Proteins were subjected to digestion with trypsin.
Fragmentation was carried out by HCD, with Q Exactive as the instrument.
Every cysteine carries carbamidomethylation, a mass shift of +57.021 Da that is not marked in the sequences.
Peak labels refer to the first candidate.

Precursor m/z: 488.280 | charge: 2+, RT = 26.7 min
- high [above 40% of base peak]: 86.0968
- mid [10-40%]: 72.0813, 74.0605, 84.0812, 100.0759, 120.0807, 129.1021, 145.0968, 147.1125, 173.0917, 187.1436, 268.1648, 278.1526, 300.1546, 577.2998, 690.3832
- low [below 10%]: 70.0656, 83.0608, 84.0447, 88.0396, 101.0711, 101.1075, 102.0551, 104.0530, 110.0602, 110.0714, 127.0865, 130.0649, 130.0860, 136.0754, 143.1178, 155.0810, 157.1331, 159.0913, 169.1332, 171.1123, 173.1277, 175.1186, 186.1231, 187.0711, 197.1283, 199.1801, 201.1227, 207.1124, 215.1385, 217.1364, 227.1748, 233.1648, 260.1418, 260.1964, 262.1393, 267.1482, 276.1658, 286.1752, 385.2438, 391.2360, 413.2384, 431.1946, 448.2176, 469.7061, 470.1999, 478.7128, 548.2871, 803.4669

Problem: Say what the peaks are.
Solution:
147.1125,y1 +K
278.1526,y2 +M
391.2360,y3 +I
577.2998,y5 +GE
690.3832,y6 +L
803.4669,y7 +L
173.0917,b2 +AT
286.1752,b3 +L
129.1021,y1-H2O
130.0860,y1-NH3
260.1418,y2-H2O
155.0810,b2-H2O
268.1648,b3-H2O
145.0968,a2
143.1178,LG-CO internal
171.1123,LG internal
187.0711,GE internal
187.1436,TL-CO internal
197.1283,TL-H2O internal
199.1801,LL-CO internal
215.1385,TL internal
227.1748,LL internal
300.1546,LGE internal
385.2438,TLLG internal
413.2384,LLGE internal
431.1946,GEIM internal
74.0605,immonium T
84.0447,immonium E-H2O
84.0812,immonium K-NH3
86.0968,immonium L/I
101.1075,immonium K
102.0551,immonium E
104.0530,immonium M

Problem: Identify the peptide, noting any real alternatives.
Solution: ATLLGEIMK
How sure: high, 99%

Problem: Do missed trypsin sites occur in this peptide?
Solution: The peptide contains none.

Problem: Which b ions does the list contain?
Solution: b2 and b3.

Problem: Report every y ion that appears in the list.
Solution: y1, y2, y3, y5, y6 and y7.